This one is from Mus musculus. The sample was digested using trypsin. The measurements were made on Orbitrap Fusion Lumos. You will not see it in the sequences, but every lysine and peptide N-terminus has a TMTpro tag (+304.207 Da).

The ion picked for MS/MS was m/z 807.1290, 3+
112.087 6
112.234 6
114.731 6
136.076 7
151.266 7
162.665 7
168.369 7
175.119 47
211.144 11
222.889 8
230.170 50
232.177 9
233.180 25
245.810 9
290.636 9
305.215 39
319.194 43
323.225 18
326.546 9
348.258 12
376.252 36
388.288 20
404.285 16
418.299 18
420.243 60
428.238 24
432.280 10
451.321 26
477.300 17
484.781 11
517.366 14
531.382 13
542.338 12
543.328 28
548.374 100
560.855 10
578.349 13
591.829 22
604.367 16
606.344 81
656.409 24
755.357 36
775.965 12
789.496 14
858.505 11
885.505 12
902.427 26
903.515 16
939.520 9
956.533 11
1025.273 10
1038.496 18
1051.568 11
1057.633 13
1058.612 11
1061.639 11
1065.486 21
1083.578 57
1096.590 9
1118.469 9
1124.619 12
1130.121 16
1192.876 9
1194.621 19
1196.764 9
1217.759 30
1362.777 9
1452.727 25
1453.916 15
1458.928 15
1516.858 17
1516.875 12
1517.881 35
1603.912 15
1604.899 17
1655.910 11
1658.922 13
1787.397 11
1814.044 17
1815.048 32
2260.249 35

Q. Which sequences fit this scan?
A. ATEPLSPSDKELPLASR
Confidence in the match: 0.99

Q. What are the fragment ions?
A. R-NH3 immonium = 112.087, y1 = 175.119, intact tag = 305.215, a1 = 348.258, b1 = 376.252, b2 = 477.300, y5 = 543.328, a3 = 578.349, b3 = 606.344, y6 = 656.409, b6-H2O = 885.505, b6 = 903.515, y8 = 1217.759, y11 = 1516.858, y12 = 1603.912, y14 = 1814.044, y14+i = 1815.048

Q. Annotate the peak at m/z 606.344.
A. That's b3 at m/z 606.344, in other words the first 3 residues (ATE), charge 1+.

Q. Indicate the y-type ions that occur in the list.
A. y1, y5, y6, y8, y11, y12 and y14.

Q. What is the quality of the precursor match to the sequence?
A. The expected m/z is 807.1278, making the error +1.5 ppm.